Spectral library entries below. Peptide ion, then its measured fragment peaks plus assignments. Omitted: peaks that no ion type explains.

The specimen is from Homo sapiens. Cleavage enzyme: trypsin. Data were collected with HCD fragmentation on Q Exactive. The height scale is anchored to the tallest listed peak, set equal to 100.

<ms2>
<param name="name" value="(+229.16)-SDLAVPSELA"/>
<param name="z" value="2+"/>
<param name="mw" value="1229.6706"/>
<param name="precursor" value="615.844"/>
<mz_array>157.097 167.082 185.092 197.129 199.072 203.139 215.139 217.082 225.123 230.170 243.134 296.124 314.135 317.203 330.167 399.225 427.219 432.230 516.266 517.319 545.314 598.340 687.424 715.420 881.495 899.501 1000.553 1010.538 1028.547</mz_array>
<intensity_array>9 34 16 9 5 11 5 7 3 24 3 43 32 5 4 4 6 54 6 8 61 1 23 100 6 4 3 3 8</intensity_array>
<assignment>"PS-CO internal" "PS-H2O internal" "PS internal" "VP internal" "SE-H2O internal" "y2" "EL-CO internal" "SE internal" "EL-H2O internal" "intact tag" "EL internal" "PSE-H2O internal" "PSE internal" "b1" "SEL internal" "DLAV internal" "PSEL internal" "b2" "y5" "a3" "b3" "b4-H2O" "a5" "b5" "b7-H2O" "b7" "a8" "b8-H2O" "b8"</assignment>
</ms2>
Estimated probability: 98%

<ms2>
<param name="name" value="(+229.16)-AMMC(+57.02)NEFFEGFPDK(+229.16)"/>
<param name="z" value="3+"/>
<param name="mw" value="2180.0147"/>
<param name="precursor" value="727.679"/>
<mz_array>120.081 226.082 230.170 244.093 249.123 275.080 277.118 294.681 301.207 334.140 376.276 432.248 491.302 535.293 563.284 588.355 695.323 723.319 735.424 792.444 809.367 837.361 921.489 938.409 966.404 1085.477 1113.474</mz_array>
<intensity_array>100 5 41 8 8 4 13 20 16 7 70 33 29 5 33 100 6 25 6 14 6 25 5 18 60 9 21</intensity_array>
<assignment>"Imm-F" "NE-H2O internal" "intact tag" "NE internal" "EF-CO internal" "C(+57.02)N internal" "EF internal" "y3 2+" "b1" "FEG internal" "y1" "b2" "y2" "a3" "b3" "y3" "a4" "b4" "y4" "y5" "a5" "b5" "y6" "a6" "b6" "a7" "b7"</assignment>
</ms2>
Estimated probability: 99%

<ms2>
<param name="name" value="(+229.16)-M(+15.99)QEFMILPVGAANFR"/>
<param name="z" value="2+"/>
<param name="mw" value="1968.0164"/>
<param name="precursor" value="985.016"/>
<mz_array>120.081 175.119 230.170 254.149 325.187 377.205 419.204 441.267 570.309 635.327 717.377 814.421 831.448 848.417 912.421 927.507 944.531 953.016 961.502 1057.619 1074.585 1138.587 1188.656 1335.723 1464.774 1592.829</mz_array>
<intensity_array>15 20 83 8 7 7 8 15 25 6 28 10 44 49 6 7 22 100 39 14 29 6 19 29 14 14</intensity_array>
<assignment>"Imm-F" "y1" "intact tag" "PVG internal" "PVGA internal" "b1" "y3-NH3" "b2-CH4SO" "b3-CH4SO" "y6" "b4-CH4SO" "y8-NH3" "y8" "b5-CH4SO" "b5" "y9-NH3" "y9" "precursor-CH4SO 2+" "b6-CH4SO" "y10" "b7-CH4SO" "b7" "y11" "y12" "y13" "y14"</assignment>
</ms2>
Estimated probability: 99%

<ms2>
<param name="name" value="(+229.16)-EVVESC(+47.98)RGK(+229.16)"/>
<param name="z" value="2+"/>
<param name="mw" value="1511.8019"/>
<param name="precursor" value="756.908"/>
<mz_array>230.170 331.218 359.213 370.699 376.274 430.286 433.298 458.281 469.732 528.273 529.355 557.348 572.373 589.398 686.393 740.391 747.905 773.422 827.425 938.458 956.468 1055.536 1154.598</mz_array>
<intensity_array>64 19 65 5 32 23 100 68 17 5 6 50 37 39 41 8 8 18 34 6 18 17 15</intensity_array>
<assignment>"intact tag" "a1" "b1" "y4 2+" "y1" "a2" "y2" "b2" "y6-H2O 2+" "y7 2+" "a3" "b3" "y3-NH3" "y3" "b4" "y4" "precursor-H2O 2+" "b5" "y5" "y6-H2O" "y6" "y7" "y8"</assignment>
</ms2>
Estimated probability: 90%

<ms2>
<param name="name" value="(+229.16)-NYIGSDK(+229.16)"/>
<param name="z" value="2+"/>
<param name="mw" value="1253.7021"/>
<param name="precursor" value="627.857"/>
<mz_array>136.076 230.170 316.217 344.213 376.275 479.281 491.303 507.276 578.334 592.365 619.345 620.359 635.356 748.440 764.417 879.440 911.505</mz_array>
<intensity_array>2 100 10 41 46 14 3 22 5 4 3 13 19 7 3 13 10</intensity_array>
<assignment>"Imm-Y" "intact tag" "a1" "b1" "y1" "a2" "y2" "b2" "y3" "a3" "precursor-NH3 2+" "b3" "y4" "y5" "b5" "b6" "y6"</assignment>
</ms2>
Estimated probability: 99%